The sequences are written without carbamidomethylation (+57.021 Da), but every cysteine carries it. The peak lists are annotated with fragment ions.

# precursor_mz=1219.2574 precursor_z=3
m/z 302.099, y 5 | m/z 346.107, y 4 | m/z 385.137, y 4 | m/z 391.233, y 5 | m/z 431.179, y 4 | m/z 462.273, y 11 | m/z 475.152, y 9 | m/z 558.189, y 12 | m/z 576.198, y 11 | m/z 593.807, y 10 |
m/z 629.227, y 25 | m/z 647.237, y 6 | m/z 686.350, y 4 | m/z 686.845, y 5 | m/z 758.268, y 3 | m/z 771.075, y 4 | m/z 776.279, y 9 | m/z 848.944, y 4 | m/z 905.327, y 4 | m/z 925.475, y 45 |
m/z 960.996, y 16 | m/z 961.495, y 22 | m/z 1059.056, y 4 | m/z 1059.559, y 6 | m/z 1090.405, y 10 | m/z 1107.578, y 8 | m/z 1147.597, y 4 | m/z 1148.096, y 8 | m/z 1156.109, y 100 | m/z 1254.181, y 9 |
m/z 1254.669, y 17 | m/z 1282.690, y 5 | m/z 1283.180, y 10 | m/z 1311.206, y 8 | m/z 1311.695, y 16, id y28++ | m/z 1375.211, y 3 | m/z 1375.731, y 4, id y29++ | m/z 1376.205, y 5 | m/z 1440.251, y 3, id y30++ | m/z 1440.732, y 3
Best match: (carb)-MDGETAEEQGGPVPPPVAPGGPGLGGAPGGRREPKKY (60%)
Observed mass: 3654.750 Da

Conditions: The sample was sourced from Homo sapiens. The fragments were produced by HCD.